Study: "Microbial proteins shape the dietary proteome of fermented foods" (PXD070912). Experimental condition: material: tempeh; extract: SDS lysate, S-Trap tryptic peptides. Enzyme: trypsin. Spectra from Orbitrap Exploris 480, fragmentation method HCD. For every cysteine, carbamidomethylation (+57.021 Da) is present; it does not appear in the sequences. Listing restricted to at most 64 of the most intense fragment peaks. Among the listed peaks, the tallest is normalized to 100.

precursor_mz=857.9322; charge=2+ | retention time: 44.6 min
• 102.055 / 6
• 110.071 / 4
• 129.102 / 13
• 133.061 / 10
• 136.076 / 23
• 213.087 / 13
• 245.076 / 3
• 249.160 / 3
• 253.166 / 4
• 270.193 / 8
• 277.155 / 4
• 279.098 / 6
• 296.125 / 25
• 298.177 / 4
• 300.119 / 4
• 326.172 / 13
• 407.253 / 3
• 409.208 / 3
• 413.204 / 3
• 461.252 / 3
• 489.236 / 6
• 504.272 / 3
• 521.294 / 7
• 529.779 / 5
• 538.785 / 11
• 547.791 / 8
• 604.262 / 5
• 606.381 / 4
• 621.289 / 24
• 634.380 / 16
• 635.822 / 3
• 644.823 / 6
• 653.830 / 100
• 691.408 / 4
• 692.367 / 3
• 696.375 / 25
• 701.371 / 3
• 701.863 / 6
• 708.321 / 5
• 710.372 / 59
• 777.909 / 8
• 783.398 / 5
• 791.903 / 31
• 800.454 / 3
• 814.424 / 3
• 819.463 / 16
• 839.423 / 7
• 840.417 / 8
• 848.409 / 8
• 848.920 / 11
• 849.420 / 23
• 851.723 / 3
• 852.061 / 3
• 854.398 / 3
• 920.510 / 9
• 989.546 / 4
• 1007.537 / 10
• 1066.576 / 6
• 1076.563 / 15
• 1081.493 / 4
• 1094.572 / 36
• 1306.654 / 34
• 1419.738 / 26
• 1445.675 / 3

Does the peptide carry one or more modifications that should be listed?
No, nothing to report.

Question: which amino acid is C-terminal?
Asparagine [N].

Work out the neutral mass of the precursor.
It is 1713.850 Da, since (m/z − 1.00728) × 2 gives that value.

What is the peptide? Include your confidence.
- LRHNIGQTSSPDIYN - almost certain

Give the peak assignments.
110.07 imm. H | 133.06 y1 | 136.08 imm. Y | 213.09 internal-PD | 249.16 internal-IY-CO | 253.17 b2-NH3 | 270.19 b2 | 277.16 internal-IY | 279.10 y2-NH3 | 296.13 y2 | 300.12 internal-SPD | 326.17 internal-PDI | 407.25 b3 | 409.21 y3 | 413.20 internal-SPDI | 489.24 internal-PDIY | 504.27 b9 2+ | 521.29 b4 | 538.79 b10-H2O 2+ | 547.79 b10 2+ | 604.26 y5-NH3 | 606.38 a5 | 621.29 y5 | 634.38 b5 | 644.82 b12-H2O 2+ | 653.83 b12 2+ | 691.41 b6 | 701.37 b13-H2O 2+ | 701.86 b13-NH3 2+ | 708.32 y6 | 710.37 b13 2+ | 783.40 b14-NH3 2+ | 791.90 b14 2+ | 819.46 b7 | 848.92 parent-H2O 2+ | 849.42 parent-NH3 2+ | 920.51 b8 | 1007.54 b9 | 1066.58 a10 | 1076.56 b10-H2O | 1081.49 y10 | 1094.57 b10 | 1306.65 b12 | 1419.74 b13 | 1445.68 y13

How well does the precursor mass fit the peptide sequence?
Calc. m/z 857.9290, error +3.7 ppm.

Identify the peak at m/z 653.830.
At m/z 653.830: b12 2+, corresponding to the first 12 residues (LRHNIGQTSSPD), charge 2+.

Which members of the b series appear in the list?
b2, b3, b4, b5, b6, b7, b8, b9, b10, b12, b13 and b14.

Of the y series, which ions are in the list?
y1, y2, y3, y5, y6, y10 and y13.